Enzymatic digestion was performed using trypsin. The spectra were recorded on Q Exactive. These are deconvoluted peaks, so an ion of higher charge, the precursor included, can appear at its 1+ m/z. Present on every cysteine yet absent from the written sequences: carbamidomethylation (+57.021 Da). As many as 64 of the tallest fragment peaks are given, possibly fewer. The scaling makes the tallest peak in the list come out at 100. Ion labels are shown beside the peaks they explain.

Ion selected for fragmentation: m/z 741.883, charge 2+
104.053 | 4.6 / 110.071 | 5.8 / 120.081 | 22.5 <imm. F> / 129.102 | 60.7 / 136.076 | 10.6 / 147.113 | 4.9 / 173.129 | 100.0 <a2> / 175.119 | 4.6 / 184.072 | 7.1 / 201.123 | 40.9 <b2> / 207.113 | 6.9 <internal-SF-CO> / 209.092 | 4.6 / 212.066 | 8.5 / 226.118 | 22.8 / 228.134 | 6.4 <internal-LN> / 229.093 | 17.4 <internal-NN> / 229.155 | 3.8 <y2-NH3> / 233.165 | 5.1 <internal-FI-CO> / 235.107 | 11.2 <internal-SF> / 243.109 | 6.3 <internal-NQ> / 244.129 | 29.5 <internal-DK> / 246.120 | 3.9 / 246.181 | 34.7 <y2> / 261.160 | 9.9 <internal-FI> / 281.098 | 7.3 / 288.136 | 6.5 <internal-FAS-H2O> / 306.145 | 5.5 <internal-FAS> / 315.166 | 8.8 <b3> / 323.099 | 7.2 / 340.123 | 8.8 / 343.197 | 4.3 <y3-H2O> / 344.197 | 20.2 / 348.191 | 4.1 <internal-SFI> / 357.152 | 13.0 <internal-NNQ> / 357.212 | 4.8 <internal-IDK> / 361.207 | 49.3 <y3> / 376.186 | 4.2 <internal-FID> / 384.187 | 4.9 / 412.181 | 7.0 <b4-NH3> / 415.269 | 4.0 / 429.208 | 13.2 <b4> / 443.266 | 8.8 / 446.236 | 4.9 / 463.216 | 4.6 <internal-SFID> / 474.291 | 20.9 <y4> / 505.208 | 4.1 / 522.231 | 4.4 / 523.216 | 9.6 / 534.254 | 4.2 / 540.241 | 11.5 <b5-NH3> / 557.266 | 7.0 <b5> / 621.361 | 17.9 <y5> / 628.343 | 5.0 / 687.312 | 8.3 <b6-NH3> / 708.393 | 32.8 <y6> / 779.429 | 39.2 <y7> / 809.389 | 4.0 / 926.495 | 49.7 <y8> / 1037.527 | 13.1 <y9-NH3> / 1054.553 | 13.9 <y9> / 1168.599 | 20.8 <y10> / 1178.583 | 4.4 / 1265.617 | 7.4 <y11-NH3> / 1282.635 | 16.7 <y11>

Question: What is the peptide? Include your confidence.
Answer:
* SLNNQFASFIDKV, probability 99%

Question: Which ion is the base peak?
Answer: The peak at m/z 173.129 comes from a2, that is, the first 2 residues (SL), charge 1+, minus CO.